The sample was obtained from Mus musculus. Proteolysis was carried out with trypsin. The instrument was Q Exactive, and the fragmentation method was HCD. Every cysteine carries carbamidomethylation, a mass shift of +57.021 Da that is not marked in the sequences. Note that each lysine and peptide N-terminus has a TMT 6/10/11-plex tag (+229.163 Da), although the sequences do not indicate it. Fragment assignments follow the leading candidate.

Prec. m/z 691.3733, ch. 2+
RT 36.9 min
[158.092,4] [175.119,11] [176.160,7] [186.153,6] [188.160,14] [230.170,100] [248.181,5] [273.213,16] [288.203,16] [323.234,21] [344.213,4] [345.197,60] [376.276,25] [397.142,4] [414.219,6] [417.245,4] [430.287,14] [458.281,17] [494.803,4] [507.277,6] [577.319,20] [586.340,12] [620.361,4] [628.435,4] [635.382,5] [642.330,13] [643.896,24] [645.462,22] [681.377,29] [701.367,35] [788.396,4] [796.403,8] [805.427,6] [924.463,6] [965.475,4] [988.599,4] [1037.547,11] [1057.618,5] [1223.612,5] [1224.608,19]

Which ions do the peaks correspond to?
* 376.276 = y1 +K
* 681.377 = y3 +SW[Dioxidation]
* 796.403 = y4 +D
* 924.463 = y5 +Q
* 1037.547 = y6 +I
* 345.197 = b1 +D
* 458.281 = b2 +I
* 586.340 = b3 +Q
* 701.367 = b4 +D
* 788.396 = b5 +S
* 577.319 = y2-NH3
* 430.287 = a2
* 230.170 = tag ion

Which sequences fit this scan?
#1 DIQDSW[Dioxidation]K, probability 90%

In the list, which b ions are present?
b1, b2, b3, b4 and b5.